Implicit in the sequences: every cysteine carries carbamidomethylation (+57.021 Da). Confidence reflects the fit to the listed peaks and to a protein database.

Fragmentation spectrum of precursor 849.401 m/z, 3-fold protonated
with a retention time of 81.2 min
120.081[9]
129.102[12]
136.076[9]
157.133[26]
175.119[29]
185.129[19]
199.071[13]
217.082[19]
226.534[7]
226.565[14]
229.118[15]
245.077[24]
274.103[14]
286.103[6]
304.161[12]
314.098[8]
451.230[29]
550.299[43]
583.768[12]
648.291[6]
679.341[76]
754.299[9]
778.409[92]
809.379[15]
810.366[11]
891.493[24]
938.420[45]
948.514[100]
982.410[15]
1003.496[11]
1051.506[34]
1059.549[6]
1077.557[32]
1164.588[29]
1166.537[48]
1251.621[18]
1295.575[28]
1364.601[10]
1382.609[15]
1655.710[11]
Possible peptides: {"AIVEHGSDELDESSEGLVEVFER": "secure"}
Modifications: none
Bond coverage: 16 of 22
Precursor neutral mass: 2545.181 Da
Marked peaks: 948.514 [y8+] | 778.409 [y6+] | 679.341 [y5+] | 1166.537 [b11+] | 938.420 [b9+] | 550.299 [b5+] | 1051.506 [b10+] | 1077.557 [y9+] | 451.230 [y3+] | 175.119 [y1+] | 1164.588 [y10+] | 1295.575 [b12+] | 157.133 [a2+] | 245.077 [internal DE] | 891.493 [y7+] | 185.129 [b2+] | 217.082 [internal ES] | 1251.621 [y11+] | 809.379 [b8+] | 229.118 [internal VE] | 1382.609 [b13+] | 274.103 [internal SEG] | 199.071 [internal ES-H2O] | 304.161 [y2+] | 583.768 [b11++] | 1655.710 [b16+] | 1364.601 [b13-H2O+] | 120.081 [immonium F] | 648.291 [b12++] | 1059.549 [y9-H2O+]

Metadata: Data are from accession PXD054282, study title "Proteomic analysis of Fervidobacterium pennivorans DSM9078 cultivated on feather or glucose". Taxonomy: Fervidobacterium pennivorans DSM 9078. Sample details: strain: DSM 9078; genome: CP003260. The digesting enzyme was trypsin. The instrument in this experiment was Orbitrap Exploris 480.